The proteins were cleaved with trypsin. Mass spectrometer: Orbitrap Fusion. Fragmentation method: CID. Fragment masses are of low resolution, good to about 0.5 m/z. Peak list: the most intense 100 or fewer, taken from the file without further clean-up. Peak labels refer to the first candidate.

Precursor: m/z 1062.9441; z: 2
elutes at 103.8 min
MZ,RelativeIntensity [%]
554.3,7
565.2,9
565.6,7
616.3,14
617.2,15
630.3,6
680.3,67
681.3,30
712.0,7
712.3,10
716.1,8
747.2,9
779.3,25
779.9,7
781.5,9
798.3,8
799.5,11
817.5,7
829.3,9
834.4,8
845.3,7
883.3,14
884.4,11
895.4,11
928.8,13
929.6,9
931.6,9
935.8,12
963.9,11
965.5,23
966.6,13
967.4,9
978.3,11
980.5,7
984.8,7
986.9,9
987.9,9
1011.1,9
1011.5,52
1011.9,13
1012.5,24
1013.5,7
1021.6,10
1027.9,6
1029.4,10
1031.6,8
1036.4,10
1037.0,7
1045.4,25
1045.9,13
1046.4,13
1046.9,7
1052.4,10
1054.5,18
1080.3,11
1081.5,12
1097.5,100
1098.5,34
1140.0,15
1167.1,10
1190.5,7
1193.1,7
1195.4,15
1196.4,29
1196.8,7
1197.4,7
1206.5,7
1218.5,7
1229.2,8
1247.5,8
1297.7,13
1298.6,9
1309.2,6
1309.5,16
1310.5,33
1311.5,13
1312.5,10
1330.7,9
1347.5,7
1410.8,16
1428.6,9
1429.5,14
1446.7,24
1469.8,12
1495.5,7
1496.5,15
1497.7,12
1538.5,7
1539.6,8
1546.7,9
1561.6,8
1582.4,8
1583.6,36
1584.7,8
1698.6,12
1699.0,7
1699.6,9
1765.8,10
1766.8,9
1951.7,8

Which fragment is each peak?
565.2 is y4, 680.3 is y5 +D, 779.3 is y6 +V, 965.5 is y7 +W, 1080.3 is y8 +D, 1195.4 is y9 +D, 1309.5 is y10 +N, 1495.5 is y11 +W, 630.3 is b6, 1045.4 is b9 +WND, 1428.6 is b12-NH3, 681.3 is y5 isotope, 966.6 is y7 isotope

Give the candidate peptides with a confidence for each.
SLNLDSWNDDWVDNM(ox)ER
How sure: 0.99
Could also be: none

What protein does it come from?
Arf-GAP domain-containing protein (AB1Y20_006261, A0AB34J5G3), residues 115 to 131.